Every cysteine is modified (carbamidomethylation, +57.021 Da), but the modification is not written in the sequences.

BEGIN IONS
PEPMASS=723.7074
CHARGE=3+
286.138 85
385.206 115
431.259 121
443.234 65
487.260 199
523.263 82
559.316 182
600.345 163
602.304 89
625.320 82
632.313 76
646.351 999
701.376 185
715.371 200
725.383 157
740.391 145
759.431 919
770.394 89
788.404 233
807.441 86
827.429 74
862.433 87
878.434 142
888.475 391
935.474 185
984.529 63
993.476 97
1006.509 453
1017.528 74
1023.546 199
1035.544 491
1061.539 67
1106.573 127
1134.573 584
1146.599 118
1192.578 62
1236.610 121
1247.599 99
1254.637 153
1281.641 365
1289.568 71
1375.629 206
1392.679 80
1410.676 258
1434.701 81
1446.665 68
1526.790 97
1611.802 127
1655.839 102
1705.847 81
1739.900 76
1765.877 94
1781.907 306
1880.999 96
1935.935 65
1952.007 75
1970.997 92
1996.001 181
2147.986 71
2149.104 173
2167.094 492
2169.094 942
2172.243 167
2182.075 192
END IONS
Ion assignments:
431.259,y4
559.316,y5
602.304,b5
632.313,b11-H2O^2
646.351,y6
701.376,b6
759.431,y7
770.394,b7-H2O
788.404,b7
888.475,y8
935.474,b8
1006.509,b9
1017.528,y9-H2O
1035.544,y9
1106.573,a10
1134.573,b10
1281.641,b11
1392.679,b12-H2O
1410.676,b12
2169.094,precursor
Possible peptides:
- FAFVHVSFAQFELSQGNLK - firm, 99%
Modified residues: none
Molecular formula: C103H149N25O27
Theoretical neutral mass: 2168.1055 Da
Precursor error: -2.4 ppm
Share of listed intensity explained: 55%
Cleavages seen: 11 of 18
Protein: Dual specificity protein kinase TTK (Ttk, P35761)
Organism: Mus musculus
Neutral mass: 2168.100 Da

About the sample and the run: Organism of origin: Mus musculus. Recorded for this sample: treatment: proximity-dependent biotinylation of Lima1 interactors; extract: anti-biotin antibody enrichment of biotinylated peptides. Enzyme: trypsin. Spectra were acquired on timsTOF Pro. Fragment peaks have been charge-reduced to 1+ wherever their charge could be determined.